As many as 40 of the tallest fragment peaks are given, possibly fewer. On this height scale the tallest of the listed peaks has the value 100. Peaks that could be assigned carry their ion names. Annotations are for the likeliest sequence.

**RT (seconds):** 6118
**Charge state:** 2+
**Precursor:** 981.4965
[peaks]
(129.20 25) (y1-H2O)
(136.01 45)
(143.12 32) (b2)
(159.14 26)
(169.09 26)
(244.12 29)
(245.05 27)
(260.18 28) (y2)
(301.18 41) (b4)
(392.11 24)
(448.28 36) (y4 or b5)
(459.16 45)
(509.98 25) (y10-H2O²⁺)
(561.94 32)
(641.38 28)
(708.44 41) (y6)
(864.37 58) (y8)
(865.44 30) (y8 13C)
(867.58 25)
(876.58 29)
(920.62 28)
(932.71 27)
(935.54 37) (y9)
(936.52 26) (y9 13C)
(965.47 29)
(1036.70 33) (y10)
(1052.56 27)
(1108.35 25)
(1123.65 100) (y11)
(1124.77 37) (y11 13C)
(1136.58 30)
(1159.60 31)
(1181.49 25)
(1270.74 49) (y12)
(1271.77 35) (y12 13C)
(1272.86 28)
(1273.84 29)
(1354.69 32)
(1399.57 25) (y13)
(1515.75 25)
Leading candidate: AAASFDEFSTAGVFLSTLK
Conf.: 0.99
Calculated mass: 1960.9782 Da
Error: +0.1 ppm
Share of listed intensity explained: 49%
Cleavages seen: 10 of 18
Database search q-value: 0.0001
Observed mass: 1960.978 Da

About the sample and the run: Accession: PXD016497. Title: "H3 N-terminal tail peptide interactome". The sample derives from Xenopus laevis. Experimental condition: material: egg extract; extract: biotinylated H3.3 N-terminal tail peptide pull-down, streptavidin beads. Digestion was done with trypsin. For these measurements the instrument was Orbitrap Fusion and fragmentation was done by HCD. Fragment m/z values are accurate only to about 0.5.